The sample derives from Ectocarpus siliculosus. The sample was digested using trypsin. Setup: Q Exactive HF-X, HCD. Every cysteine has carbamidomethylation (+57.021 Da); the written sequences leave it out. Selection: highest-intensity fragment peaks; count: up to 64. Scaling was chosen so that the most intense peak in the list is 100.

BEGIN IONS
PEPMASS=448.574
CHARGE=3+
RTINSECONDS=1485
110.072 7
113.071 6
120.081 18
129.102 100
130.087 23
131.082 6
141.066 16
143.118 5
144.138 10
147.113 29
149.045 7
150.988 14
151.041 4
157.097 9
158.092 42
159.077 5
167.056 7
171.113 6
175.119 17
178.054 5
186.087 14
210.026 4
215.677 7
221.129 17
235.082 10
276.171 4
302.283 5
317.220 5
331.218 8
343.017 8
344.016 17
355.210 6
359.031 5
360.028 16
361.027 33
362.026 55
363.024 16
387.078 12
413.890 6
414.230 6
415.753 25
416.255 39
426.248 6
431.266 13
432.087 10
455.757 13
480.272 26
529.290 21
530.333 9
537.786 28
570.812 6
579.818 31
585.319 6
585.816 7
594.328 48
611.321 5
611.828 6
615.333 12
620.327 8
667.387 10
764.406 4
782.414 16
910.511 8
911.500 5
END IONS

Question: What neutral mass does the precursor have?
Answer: It comes to 1342.700 Da, via (m/z − 1.00728) × 3.

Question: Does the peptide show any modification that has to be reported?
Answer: No.

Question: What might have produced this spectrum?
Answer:
1. NATFKDHVNGIK	0.99

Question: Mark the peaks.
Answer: 110.072 [Imm-H], 120.081 [Imm-F], 129.102 [y1-18], 130.087 [y1-17], 147.113 [y1], 158.092 [a2], 186.087 [b2], 317.220 [y3], 414.230 [y4-17], 431.266 [y4], 455.757 [y8^2+], 529.290 [y9^2+], 530.333 [y5], 570.812 [y10-18^2+], 579.818 [y10^2+], 615.333 [y11^2+], 667.387 [y6], 764.406 [y7-18], 782.414 [y7], 910.511 [y8]

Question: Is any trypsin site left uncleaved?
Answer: 1; cleavage was missed after K5.